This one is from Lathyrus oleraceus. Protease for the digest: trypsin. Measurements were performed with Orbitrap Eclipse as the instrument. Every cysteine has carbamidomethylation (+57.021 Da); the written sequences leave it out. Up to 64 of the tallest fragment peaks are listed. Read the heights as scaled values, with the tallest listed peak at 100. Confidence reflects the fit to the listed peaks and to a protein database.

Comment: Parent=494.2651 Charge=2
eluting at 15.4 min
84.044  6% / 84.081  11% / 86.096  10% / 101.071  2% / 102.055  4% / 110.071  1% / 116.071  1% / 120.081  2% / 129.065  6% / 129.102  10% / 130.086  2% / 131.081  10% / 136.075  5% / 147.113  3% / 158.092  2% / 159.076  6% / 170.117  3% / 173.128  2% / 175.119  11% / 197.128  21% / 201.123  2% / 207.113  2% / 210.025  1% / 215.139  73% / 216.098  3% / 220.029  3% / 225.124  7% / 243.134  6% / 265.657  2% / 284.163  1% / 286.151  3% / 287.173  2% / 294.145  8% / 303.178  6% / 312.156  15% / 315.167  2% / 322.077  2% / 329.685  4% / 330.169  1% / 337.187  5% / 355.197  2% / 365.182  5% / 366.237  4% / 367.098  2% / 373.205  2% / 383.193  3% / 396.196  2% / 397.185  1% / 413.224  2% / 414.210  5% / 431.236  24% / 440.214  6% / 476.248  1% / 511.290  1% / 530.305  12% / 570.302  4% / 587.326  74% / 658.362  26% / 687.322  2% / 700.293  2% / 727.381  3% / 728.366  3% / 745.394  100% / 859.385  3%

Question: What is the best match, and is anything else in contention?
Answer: EISAGVQQR
Chance of being right: 0.99

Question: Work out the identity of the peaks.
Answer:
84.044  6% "E-H2O immonium" / 84.081  11% "?" / 86.096  10% "L/I immonium" / 101.071  2% "Q immonium" / 102.055  4% "a1" / 110.071  1% "?" / 116.071  1% "?" / 120.081  2% "?" / 129.065  6% "internal-AG" / 129.102  10% "?" / 130.086  2% "?" / 131.081  10% "internal-SA-CO" / 136.075  5% "?" / 147.113  3% "?" / 158.092  2% "y1-NH3" / 159.076  6% "internal-SA" / 170.117  3% "?" / 173.128  2% "internal-IS-CO" / 175.119  11% "y1" / 197.128  21% "?" / 201.123  2% "internal-IS" / 207.113  2% "?" / 210.025  1% "?" / 215.139  73% "a2" / 216.098  3% "internal-SAG" / 220.029  3% "?" / 225.124  7% "b2-H2O" / 243.134  6% "b2" / 265.657  2% "y4^2" / 284.163  1% "?" / 286.151  3% "y2-NH3" / 287.173  2% "?" / 294.145  8% "?" / 303.178  6% "y2" / 312.156  15% "b3-H2O" / 315.167  2% "internal-SAGV" / 322.077  2% "?" / 329.685  4% "y6^2" / 330.169  1% "b3" / 337.187  5% "?" / 355.197  2% "?" / 365.182  5% "?" / 366.237  4% "?" / 367.098  2% "?" / 373.205  2% "y7^2" / 383.193  3% "b4-H2O" / 396.196  2% "?" / 397.185  1% "?" / 413.224  2% "y3-H2O" / 414.210  5% "y3-NH3" / 431.236  24% "y3" / 440.214  6% "b5-H2O" / 476.248  1% "?" / 511.290  1% "?" / 530.305  12% "y4" / 570.302  4% "y5-NH3" / 587.326  74% "y5" / 658.362  26% "y6" / 687.322  2% "?" / 700.293  2% "?" / 727.381  3% "y7-H2O" / 728.366  3% "y7-NH3" / 745.394  100% "y7" / 859.385  3% "?"

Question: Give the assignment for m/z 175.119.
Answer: m/z 175.119 = y1; the last residue (R), charge 1+.

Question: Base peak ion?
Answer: It is y7 at m/z 745.394: the last 7 residues (SAGVQQR), charge 1+.

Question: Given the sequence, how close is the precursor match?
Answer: Referenced to the computed m/z of 494.2645, the error is +1.2 ppm.

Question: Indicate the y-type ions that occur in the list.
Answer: y1, y2, y3, y4, y5, y6 and y7.